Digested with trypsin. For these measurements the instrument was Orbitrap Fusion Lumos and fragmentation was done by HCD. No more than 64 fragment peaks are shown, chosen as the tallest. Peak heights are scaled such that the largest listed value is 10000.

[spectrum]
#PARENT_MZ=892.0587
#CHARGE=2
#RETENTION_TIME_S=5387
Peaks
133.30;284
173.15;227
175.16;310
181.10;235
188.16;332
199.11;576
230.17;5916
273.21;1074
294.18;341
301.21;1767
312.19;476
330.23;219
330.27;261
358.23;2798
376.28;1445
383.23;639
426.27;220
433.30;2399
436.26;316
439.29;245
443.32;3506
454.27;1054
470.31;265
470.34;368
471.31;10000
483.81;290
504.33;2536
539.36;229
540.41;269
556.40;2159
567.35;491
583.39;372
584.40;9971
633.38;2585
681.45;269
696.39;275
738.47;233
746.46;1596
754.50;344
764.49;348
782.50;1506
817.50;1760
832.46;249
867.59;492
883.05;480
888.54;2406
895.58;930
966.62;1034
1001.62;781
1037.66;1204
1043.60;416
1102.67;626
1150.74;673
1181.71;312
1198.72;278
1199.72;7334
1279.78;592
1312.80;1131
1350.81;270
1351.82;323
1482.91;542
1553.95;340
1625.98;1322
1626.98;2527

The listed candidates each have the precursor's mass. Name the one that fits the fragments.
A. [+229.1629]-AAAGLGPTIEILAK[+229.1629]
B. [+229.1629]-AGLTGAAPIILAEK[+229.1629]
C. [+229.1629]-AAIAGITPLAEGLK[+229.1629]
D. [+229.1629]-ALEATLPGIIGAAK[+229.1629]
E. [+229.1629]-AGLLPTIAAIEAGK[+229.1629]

E, i.e. [+229.1629]-AGLLPTIAAIEAGK[+229.1629].

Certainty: near certain, 99%
Assignments: b3 at 471.31 | b4 at 584.40 | y10 at 1199.72 | whole tag at 230.17 | a3 at 443.32 | b2 at 358.23 | y4 at 633.38 | y3 at 504.33 | y7 at 888.54 | y2 at 433.30 | a4 at 556.40 | b1 at 301.21 | y6 at 817.50 | y5 at 746.46 | b6 at 782.50 | y1 at 376.28 | b9 at 1037.66 | y11 at 1312.80 | a1 at 273.21 | internal PTIAA at 454.27 | b8 at 966.62 | b7 at 895.58 | y8 at 1001.62 | b10 at 1150.74 | internal PTIA at 383.23 | y9 at 1102.67 | b11 at 1279.78 | internal PT at 199.11 | y13 at 1482.91 | a7 at 867.59 | internal PTIAAI at 567.35 | precursor-H2O++ at 883.05 | internal LPT at 312.19 | b6-H2O at 764.49 | a6 at 754.50 | internal LPT-H2O at 294.18 | b12 isotope at 1351.82 | y7-NH3++ at 436.26 | y10-H2O at 1181.71 | b12 at 1350.81 | b5 at 681.45 | internal PT-H2O at 181.10 | a2 at 330.23